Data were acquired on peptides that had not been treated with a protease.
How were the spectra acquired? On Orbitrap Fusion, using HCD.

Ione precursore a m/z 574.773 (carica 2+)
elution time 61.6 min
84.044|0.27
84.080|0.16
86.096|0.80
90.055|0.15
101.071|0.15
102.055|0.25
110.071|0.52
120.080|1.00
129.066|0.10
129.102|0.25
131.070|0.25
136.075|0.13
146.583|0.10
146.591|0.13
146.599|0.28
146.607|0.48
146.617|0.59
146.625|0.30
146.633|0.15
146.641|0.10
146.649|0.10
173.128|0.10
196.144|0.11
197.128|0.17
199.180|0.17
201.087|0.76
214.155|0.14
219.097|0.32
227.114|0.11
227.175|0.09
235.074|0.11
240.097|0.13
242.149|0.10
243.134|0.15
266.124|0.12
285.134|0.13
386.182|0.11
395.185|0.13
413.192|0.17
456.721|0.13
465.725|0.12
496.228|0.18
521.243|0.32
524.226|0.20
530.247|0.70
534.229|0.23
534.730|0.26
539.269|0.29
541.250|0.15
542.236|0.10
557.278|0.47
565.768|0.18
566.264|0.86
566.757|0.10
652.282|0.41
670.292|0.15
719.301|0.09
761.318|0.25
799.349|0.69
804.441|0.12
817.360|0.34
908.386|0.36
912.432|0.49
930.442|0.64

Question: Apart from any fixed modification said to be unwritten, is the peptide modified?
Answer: Negative.

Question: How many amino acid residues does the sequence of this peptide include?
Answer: It has 9 residues.

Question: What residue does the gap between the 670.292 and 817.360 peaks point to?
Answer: A residue mass of 147.068, that of phenylalanine (F), matches the observed gap of 147.068.

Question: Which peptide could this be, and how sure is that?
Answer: EQFHQFLEA
Probability correct: 99%

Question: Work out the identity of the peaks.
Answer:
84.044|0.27 [Imm-E-H2O]
84.080|0.16 [none]
86.096|0.80 [Imm-L/I]
90.055|0.15 [y1]
101.071|0.15 [Imm-Q]
102.055|0.25 [a1]
110.071|0.52 [Imm-H]
120.080|1.00 [Imm-F]
129.066|0.10 [none]
129.102|0.25 [none]
131.070|0.25 [none]
136.075|0.13 [none]
146.583|0.10 [none]
146.591|0.13 [none]
146.599|0.28 [none]
146.607|0.48 [none]
146.617|0.59 [none]
146.625|0.30 [none]
146.633|0.15 [none]
146.641|0.10 [none]
146.649|0.10 [none]
173.128|0.10 [none]
196.144|0.11 [none]
197.128|0.17 [none]
199.180|0.17 [none]
201.087|0.76 [y2-H2O]
214.155|0.14 [none]
219.097|0.32 [y2]
227.114|0.11 [none]
227.175|0.09 [none]
235.074|0.11 [none]
240.097|0.13 [b2-H2O]
242.149|0.10 [none]
243.134|0.15 [LE internal]
266.124|0.12 [HQ internal]
285.134|0.13 [FH internal]
386.182|0.11 [none]
395.185|0.13 [none]
413.192|0.17 [QFH internal]
456.721|0.13 [b7-H2O(2+)]
465.725|0.12 [b7(2+)]
496.228|0.18 [none]
521.243|0.32 [b8-H2O(2+)]
524.226|0.20 [b4-H2O]
530.247|0.70 [b8(2+)]
534.229|0.23 [none]
534.730|0.26 [none]
539.269|0.29 [none]
541.250|0.15 [QFHQ internal]
542.236|0.10 [b4]
557.278|0.47 [none]
565.768|0.18 [p-H2O(2+)]
566.264|0.86 [none]
566.757|0.10 [none]
652.282|0.41 [b5-H2O]
670.292|0.15 [b5]
719.301|0.09 [none]
761.318|0.25 [none]
799.349|0.69 [b6-H2O]
804.441|0.12 [none]
817.360|0.34 [b6]
908.386|0.36 [none]
912.432|0.49 [b7-H2O]
930.442|0.64 [b7]

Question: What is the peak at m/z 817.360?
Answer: What appears at m/z 817.360 is b6, namely the first 6 residues (EQFHQF), charge 1+.